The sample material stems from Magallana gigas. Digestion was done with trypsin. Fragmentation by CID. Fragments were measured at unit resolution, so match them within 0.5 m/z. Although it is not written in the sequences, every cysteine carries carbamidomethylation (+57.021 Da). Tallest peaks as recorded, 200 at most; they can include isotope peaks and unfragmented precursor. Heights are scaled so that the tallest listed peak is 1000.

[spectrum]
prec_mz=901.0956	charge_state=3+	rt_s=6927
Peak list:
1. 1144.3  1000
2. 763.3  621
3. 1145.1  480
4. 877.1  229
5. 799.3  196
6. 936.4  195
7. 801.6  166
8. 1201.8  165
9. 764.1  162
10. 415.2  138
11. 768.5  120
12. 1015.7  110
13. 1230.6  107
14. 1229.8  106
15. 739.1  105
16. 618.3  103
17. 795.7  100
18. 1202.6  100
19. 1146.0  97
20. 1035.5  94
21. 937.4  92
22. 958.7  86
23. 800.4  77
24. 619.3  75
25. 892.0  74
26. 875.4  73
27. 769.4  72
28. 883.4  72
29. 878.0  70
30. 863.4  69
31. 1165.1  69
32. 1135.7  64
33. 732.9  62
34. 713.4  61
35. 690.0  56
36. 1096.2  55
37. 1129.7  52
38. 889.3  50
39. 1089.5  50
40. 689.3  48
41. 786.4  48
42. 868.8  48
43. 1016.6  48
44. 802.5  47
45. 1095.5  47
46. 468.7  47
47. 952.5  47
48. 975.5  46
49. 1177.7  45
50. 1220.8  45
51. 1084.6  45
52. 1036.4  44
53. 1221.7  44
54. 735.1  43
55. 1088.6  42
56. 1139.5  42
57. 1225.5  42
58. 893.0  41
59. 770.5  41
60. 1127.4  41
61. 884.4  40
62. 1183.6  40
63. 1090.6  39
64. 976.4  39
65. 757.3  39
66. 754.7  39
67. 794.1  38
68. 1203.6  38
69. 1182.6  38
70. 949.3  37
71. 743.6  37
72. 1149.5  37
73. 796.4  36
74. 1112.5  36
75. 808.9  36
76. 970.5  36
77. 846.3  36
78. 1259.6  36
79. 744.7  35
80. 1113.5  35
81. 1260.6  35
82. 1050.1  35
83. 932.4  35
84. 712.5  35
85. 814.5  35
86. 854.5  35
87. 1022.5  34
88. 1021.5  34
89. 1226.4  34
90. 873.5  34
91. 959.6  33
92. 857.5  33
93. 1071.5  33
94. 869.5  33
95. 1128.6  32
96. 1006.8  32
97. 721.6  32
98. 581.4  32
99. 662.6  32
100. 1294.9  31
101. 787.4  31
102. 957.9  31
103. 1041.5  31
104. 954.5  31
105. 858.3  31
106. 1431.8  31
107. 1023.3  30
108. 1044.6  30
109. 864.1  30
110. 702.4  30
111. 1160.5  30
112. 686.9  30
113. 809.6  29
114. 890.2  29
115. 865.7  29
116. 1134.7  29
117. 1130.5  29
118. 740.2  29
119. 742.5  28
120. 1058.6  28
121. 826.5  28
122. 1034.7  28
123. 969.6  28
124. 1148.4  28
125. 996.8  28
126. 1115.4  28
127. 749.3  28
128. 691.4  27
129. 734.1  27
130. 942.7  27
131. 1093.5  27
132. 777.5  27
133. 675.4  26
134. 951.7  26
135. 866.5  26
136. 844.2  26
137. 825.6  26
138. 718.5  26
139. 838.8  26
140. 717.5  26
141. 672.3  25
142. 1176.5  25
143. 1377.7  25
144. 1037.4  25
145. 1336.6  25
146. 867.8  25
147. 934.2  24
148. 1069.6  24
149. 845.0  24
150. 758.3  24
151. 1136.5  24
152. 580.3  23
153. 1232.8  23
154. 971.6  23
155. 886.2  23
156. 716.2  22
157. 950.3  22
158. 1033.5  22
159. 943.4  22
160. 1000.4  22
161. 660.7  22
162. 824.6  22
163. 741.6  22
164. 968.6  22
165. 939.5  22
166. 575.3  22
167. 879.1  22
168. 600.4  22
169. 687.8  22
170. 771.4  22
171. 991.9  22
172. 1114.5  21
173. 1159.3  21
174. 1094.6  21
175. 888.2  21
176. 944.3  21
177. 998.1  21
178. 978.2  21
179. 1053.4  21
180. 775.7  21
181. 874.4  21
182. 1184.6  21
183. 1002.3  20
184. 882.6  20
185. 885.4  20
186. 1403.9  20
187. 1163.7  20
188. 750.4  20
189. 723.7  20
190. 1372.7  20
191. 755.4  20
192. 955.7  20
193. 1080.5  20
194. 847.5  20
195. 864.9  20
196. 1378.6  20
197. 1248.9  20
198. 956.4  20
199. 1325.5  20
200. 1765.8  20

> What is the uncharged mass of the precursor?
The neutral mass is 2700.265 Da, from (m/z − 1.00728) × 3.

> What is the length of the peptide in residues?
24 residues.

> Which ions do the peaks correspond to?
702.4: y6 | 799.3: y7 +P | 936.4: y8 +H | 1035.5: y9 +V | 1377.7: y13 | 739.1: y14(2+) +V | 795.7: y15(2+) +I | 877.1: y16(2+) +Y | 958.7: y17(2+) +Y | 1015.7: y18(2+) +N | 1144.3: y20(2+) +PC | 763.3: y20(3+) | 1201.8: y21(2+) +D | 801.6: y21(3+) | 415.2: b4 | 672.3: b6 +PC | 1225.5: b10 | 1765.8: b16 | 1229.8: b22(2+) | 768.5: b14-H2O(2+) | 800.4: y7+i | 937.4: y8+i | 1036.4: y9+i | 1226.4: b10+i | 1378.6: y13+i

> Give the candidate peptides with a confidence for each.
- LGEDPCNYYIVGTALVHPEEAEPK: very strong